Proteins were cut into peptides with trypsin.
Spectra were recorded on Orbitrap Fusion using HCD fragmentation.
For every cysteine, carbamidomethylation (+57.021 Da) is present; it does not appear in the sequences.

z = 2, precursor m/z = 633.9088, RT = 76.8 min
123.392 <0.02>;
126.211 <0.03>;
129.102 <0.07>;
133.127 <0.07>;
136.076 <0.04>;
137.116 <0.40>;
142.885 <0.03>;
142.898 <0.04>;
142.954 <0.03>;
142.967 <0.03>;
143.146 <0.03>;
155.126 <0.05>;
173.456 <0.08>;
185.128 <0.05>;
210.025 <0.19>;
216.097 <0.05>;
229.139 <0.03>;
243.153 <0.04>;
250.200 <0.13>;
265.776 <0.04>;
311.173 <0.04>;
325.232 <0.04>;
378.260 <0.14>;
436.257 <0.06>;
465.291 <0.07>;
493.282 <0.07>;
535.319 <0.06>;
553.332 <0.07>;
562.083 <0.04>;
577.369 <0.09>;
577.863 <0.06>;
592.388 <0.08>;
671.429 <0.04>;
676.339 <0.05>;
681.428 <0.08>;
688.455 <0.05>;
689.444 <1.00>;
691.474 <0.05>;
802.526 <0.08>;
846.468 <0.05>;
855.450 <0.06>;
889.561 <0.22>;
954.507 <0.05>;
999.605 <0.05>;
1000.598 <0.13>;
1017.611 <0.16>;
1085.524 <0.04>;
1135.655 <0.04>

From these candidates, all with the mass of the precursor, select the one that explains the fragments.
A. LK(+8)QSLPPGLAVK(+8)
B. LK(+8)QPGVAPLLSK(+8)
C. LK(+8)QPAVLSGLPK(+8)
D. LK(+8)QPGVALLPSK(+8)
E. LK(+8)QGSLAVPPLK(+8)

Answer: A

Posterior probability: 99%
Annotation:
689.444  y7
137.116  y1-H2O
889.561  y9
1017.611  y10
378.260  b3
1000.598  y10-NH3
250.200  b2
577.369  y11++
802.526  y8
592.388  y6
465.291  b4
535.319  internal PPGLAV
436.257  internal PPGLA
185.128  internal LA
999.605  y10-H2O
216.097  internal QS
155.126  y1
325.232  y3